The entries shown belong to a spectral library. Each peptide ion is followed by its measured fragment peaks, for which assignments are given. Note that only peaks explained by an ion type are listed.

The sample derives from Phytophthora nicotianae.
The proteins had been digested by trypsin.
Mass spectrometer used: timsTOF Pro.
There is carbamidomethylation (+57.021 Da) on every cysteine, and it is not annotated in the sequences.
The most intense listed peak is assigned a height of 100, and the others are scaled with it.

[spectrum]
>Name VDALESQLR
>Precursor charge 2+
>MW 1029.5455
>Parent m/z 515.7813
(931.491,74) = y8+
(913.482,2) = y8-H2O+
(816.461,98) = y7+
(798.446,3) = y7-H2O+
(745.424,69) = y6+
(728.406,2) = y6-NH3+
(632.341,100) = y5+
(614.323,12) = y5-H2O+
(503.295,38) = y4+
(485.287,3) = y4-H2O+
(429.201,1) = int(DALE)
(416.264,4) = y3+
(399.221,2) = b4+
(373.215,1) = y6++
(371.232,2) = a4+
(316.674,1) = y5++
(286.142,4) = b3+
(258.150,2) = a3+
Estimated probability: 99%

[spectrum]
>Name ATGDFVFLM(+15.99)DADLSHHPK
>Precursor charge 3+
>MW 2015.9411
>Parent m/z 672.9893
(1844.878,100) = y16+
(1827.859,4) = y16-NH3+
(1787.840,21) = y15+
(1672.828,25) = y14+
(1608.822,11) = y14-CH4SO+
(1362.686,2) = y12-CH4SO+
(1279.607,11) = y11+
(1019.490,6) = y9+
(973.459,6) = y17++
(833.434,4) = y7+
(763.381,8) = y13++
(713.843,22) = y12++
(649.314,3) = y17+++
(605.318,5) = y5+
(419.197,3) = int(GDFV)
(345.145,6) = b4+
Estimated probability: 99%

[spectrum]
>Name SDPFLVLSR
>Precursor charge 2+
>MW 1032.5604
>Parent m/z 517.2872
(831.513,100) = y7+
(734.457,65) = y6+
(587.390,77) = y5+
(570.363,2) = y5-NH3+
(560.273,2) = b5+
(532.281,3) = a5+
(474.305,32) = y4+
(464.770,1) = y8-H2O++
(457.279,2) = y4-NH3+
(447.185,1) = b4+
(375.239,6) = y3+
(262.149,2) = y2+
(245.127,4) = y2-NH3+
Estimated probability: 99%

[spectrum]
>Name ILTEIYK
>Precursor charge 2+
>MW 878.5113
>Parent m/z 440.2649
(766.439,80) = y6+
(748.427,11) = y6-H2O+
(653.354,100) = y5+
(635.340,3) = y5-H2O+
(552.303,12) = y4+
(534.295,1) = y4-H2O+
(423.262,7) = y3+
(344.183,4) = int(LTE)
(326.173,2) = int(LTE-H2O)
(310.178,5) = y2+
Estimated probability: 90%
Other contenders: LITELYK (5%)

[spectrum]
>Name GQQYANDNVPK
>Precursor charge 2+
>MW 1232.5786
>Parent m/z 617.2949
(1048.505,22) = y9+
(1030.495,12) = y9-H2O+
(990.430,32) = b9+
(920.449,100) = y8+
(891.365,9) = b8+
(760.295,8) = b7-NH3+
(757.390,67) = y7+
(739.362,6) = y7-H2O+
(686.349,35) = y6+
(645.268,5) = b6-NH3+
(572.303,8) = y5+
(524.750,11) = y9++
(515.752,9) = y9-H2O++
(457.273,6) = y4+
(244.168,12) = y2+
Estimated probability: 99%